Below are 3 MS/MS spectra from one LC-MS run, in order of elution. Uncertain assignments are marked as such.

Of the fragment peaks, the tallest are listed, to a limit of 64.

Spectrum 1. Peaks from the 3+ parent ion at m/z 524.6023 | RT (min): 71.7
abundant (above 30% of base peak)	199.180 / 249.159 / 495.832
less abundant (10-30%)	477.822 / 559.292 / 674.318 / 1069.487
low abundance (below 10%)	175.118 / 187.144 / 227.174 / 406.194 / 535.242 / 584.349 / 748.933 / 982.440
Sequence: ILYISGNHDANAQR
ID confidence: 0.99
Not ruled out: none
Fragment ions: y1+ at 175.118 | a2+ at 199.180 | b2+ at 227.174 | y7++ at 406.194 | y10++ at 535.242 | y5+ at 559.292 | y6+ at 674.318 | y9+ at 982.440

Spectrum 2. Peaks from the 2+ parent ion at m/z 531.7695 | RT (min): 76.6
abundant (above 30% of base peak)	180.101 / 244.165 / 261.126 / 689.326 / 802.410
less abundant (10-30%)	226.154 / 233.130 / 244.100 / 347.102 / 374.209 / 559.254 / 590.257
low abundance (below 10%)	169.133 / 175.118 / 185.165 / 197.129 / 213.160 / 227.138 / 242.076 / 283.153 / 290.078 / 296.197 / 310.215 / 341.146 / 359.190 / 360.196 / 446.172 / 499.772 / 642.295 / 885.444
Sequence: IM(+15.99)IVGC(+71.04)DPK
ID confidence: 0.75
Not ruled out: something else [0.25]
Fragment ions: int IV-CO at 185.165 | b2-CH4SO+ at 197.129 | int IV at 213.160 | y2-H2O+ at 226.154 | y2-NH3+ at 227.138 | a2+ at 233.130 | y2+ at 244.165 | b2+ at 261.126 | int C(+71.04)D at 290.078 | int GC(+71.04)D at 347.102 | y3+ at 359.190 | int M(+15.99)IV at 360.196 | b3+ at 374.209 | int VGC(+71.04)D at 446.172 | precursor-CH4SO++ at 499.772 | y5+ at 590.257 | y6+ at 689.326 | y7+ at 802.410 | y8-CH4SO+ at 885.444

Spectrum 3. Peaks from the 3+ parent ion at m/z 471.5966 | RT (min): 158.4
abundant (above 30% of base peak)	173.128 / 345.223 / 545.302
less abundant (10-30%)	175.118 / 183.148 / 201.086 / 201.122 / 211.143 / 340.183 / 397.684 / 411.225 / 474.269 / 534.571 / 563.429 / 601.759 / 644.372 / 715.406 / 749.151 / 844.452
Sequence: SLGTPIEAVAEGVR(+14.02)
ID confidence: 0.40
Not ruled out: SLGTPIEAVAE(+14.02)GVR [0.35]; something else [0.25]
Fragment ions under the best match: a2+ at 173.128 | int PI-CO at 183.148 | int EA at 201.086 | b2+ at 201.122 | int PI at 211.143 | int PIE at 340.183 | y3+ at 345.223 | int PIEA at 411.225 | y4+ at 474.269 | y5+ at 545.302 | y6+ at 644.372 | y7+ at 715.406 | y8+ at 844.452

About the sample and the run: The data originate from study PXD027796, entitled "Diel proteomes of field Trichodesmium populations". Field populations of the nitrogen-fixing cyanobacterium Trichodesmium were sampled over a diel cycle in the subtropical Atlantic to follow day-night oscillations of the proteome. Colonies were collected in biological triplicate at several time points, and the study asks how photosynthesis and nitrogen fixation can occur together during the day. Sample details: organism: Trichodesmium; material: colonies of mixed morphology; setting: open ocean surface, subtropical Atlantic; extract: SDS protein extract, tryptic digest. Proteins were cut into peptides with trypsin. Tandem mass spectra were obtained on Q Exactive HF.